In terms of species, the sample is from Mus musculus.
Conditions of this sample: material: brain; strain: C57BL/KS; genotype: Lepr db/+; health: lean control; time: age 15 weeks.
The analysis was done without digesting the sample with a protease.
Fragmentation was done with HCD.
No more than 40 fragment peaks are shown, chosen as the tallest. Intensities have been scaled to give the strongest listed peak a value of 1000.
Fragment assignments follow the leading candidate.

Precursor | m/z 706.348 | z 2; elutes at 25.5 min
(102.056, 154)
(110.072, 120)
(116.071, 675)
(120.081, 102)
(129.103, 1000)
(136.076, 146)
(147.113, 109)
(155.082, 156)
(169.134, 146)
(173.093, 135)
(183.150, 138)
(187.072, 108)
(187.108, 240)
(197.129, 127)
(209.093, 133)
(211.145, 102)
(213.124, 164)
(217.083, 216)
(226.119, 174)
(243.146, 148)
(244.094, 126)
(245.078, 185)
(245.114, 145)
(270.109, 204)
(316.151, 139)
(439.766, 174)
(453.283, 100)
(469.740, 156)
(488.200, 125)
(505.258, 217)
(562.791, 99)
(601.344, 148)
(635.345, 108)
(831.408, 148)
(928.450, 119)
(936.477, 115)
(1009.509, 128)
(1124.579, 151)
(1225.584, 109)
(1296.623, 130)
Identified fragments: 116.071: y1; 187.108: y2; 505.258: y9-H2O^2; 270.109: b3-H2O; 155.082: b2-H2O; 102.056: immonium E; 1124.579: y10; 316.151: y3; 173.093: b2; 1296.623: b12; 1009.509: y9-H2O; 928.450: y8; 1225.584: b11; 562.791: y10^2
Putative IDs:
1) ATDPVEQRAQEAP, confident
PTMs: none
Molecular formula: C58H94N18O23
Explained intensity: 37%
Bonds covered: 6 of 12
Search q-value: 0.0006
Organism: Mus musculus